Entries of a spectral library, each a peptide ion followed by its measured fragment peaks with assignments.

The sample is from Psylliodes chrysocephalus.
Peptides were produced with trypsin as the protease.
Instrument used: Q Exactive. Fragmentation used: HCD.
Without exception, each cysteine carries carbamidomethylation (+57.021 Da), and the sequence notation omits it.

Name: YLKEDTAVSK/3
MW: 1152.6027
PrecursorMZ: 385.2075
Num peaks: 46
84.045 26 imm E-18
84.081 268 imm K-17
86.097 435 imm L/I
97.376 26
103.937 24
110.072 58
113.120 26
129.102 518 y1-18
130.086 103 y1-17
136.076 999 imm Y
147.044 121
147.112 214 y1
175.119 173
193.459 28
199.181 178
203.121 28
234.144 279 y2
241.384 30
246.127 58
249.159 147 a2
250.119 34
287.517 26
303.215 44
305.121 106
333.212 137 y3
363.675 26
367.239 29
368.072 26
368.230 30
373.521 27
374.685 27
375.187 40 y7^2
375.694 44
394.174 176
404.247 52 y4
430.722 40 y8-17^2
439.233 118 y8^2
495.778 41 y9^2
496.278 42 y9^2 M+1
525.257 38
526.239 33
543.275 84
620.320 32 y6
656.349 43
748.363 46
749.361 129 y7
P(correct): 0.99

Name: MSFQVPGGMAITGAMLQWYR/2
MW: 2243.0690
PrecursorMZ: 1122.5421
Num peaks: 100
155.081 26
156.077 24
165.102 25
169.097 40
175.119 126 y1
183.525 36
200.139 36
201.123 26
204.086 54
216.098 38
217.136 25
219.080 41 b2
228.134 48
235.108 37
240.134 34
245.132 46
268.165 39
269.123 29
276.134 177
284.138 29
290.146 29
297.156 33
338.182 27 y2
339.201 25
345.155 26 internal SFQ-18
348.137 72 b3-18
361.184 101
363.166 116 internal SFQ
366.144 40 b3
383.175 93
399.167 32
414.181 59 internal PGGMA
420.176 202
444.220 35
462.236 92 internal SFQV
466.212 34 a4
476.196 27 b4-18
491.214 179
494.206 238 b4
499.265 26
500.250 29
509.309 26
524.263 37 y3
526.240 32
527.264 52 internal PGGMAI
548.253 55
558.238 25
565.278 48 a5
575.265 36 b5-18
593.272 104 b5
600.373 170
605.258 33
611.312 31 y10-17^2
628.342 425
652.320 36 y4
662.277 27
685.323 26
688.293 298
706.301 140
730.326 30 b7-17
760.357 27
765.400 34 y5
787.362 235
791.404 163
805.371 56
826.410 103 y15^2
896.454 25 y6
918.452 38
922.448 53
964.433 28
1000.983 55
1023.496 55
1024.505 84 y8
1076.549 26
1078.462 50
1085.570 28
1124.544 40
1125.551 158 y9
1181.549 63
1191.103 31
1191.562 52
1238.595 190
1262.602 44
1291.646 28 y11-18
1309.676 81 y11
1310.654 31
1325.617 196
1375.662 38
1438.698 217
1497.720 35 y13
1537.774 46
1538.754 27
1554.756 41 y14
1634.774 27 y15-17
1638.809 28
1651.808 999 y15
1653.790 53
1717.812 28
1750.887 59 y16
1751.859 26
P(correct): 0.99

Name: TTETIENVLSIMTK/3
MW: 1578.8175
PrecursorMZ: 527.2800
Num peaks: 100
112.076 33
117.102 34
120.081 566
129.102 223 y1-18
130.050 34
130.086 264 y1-17
132.102 277
136.076 51
143.118 39
147.113 253 y1
157.097 117
159.091 34
169.097 43
169.133 38
170.092 155
171.113 39
173.091 97
173.129 206 internal LS-28
175.107 157 a2
175.122 33
181.097 34 y3-18^2
185.091 104 b2-18
185.164 138
186.123 97 internal NV-28
187.144 110 internal TI-28
197.129 270 internal TI-18
199.180 51
201.086 197
201.122 279 internal LS
203.102 209 b2
209.092 44
213.086 47 internal TE-18
214.118 104 internal NV
215.138 122 internal TI
216.096 32 internal EN-28
217.137 35 internal IM-28
218.096 227
219.113 43
226.082 56 internal EN-18
227.174 56
228.133 49
230.150 55 y2-18
231.097 42 internal TE
233.094 37 internal MT
233.165 227
243.134 489 internal IE
244.091 104 internal EN
244.165 34
245.130 33 internal IM
246.090 196
248.160 501 y2
260.196 45
263.103 34
280.128 40
296.195 149 internal LSI-18
298.139 35
305.098 31
314.134 124 b3-18
314.206 88 internal LSI
326.170 43
332.146 57 b3
346.705 37 y6^2
357.175 58 internal IEN
359.171 141
379.200 411 y3
396.231 33
415.183 287 b4-18
427.219 45
433.194 246 b4
450.196 36
458.231 31
492.293 196
504.762 37
509.239 40
510.249 115
518.279 39 a5
546.277 170 b5
556.254 35
557.243 46
561.310 32 y5-18
574.263 36
579.317 999 y5
615.402 43
639.298 101
657.305 139 b6-18
674.387 91 y6-18
675.317 107 b6
692.401 928 y6
704.297 53
721.325 37
728.491 47
753.341 54
771.349 54 b7-18
789.360 121 b7
791.466 96 y7
793.405 169
841.367 33
888.427 119 b8
905.510 45 y8
940.469 94
P(correct): 0.99

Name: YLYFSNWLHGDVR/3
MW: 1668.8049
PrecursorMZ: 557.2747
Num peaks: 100
115.087 65
119.049 40
120.081 301 imm F
129.066 36
129.102 203
130.086 49
136.076 999 imm Y
143.117 52
147.113 92
157.133 42
159.091 96 imm W
169.133 68
175.119 172 y1
183.112 37
185.128 39
185.165 69
186.088 39
186.123 38
187.144 67
196.145 78
197.129 225
198.125 46
199.181 86
200.139 51
201.124 67
202.082 67
207.112 54
209.138 38
213.160 58
214.155 143
215.139 60
221.128 42
224.139 55
225.123 36
226.119 345
227.176 39
228.134 96
229.116 60
233.165 92
237.133 55
242.150 88
249.160 559 a2
251.149 45
260.195 40
261.159 166
270.146 70
274.187 534 y2
277.154 181 b2
283.143 159 y5-18^2
294.183 82
297.156 92
299.171 89
311.138 45
322.185 37
332.199 75
339.202 35
386.727 226
436.254 64
446.231 70 y4
452.224 107
490.307 102
491.304 122
498.753 35 y8^2
508.290 140
522.306 69
523.294 37
529.316 38
542.268 66 y9^2
547.774 39
550.655 92
565.313 84
583.295 215 y5
615.803 91 y10^2
624.315 57
635.390 129
636.383 48
651.248 64
657.370 97
666.358 252
696.377 128 y6
697.335 102 y11^2
713.915 116
729.443 35
730.414 93
772.443 53
773.426 53
779.442 330
782.286 49
788.463 34
789.445 41
811.372 36
818.486 63
843.493 36
878.512 210
882.464 69 y7
902.520 35
996.500 44 y8
1015.567 110
1083.533 91 y9
1120.474 37
P(correct): 0.99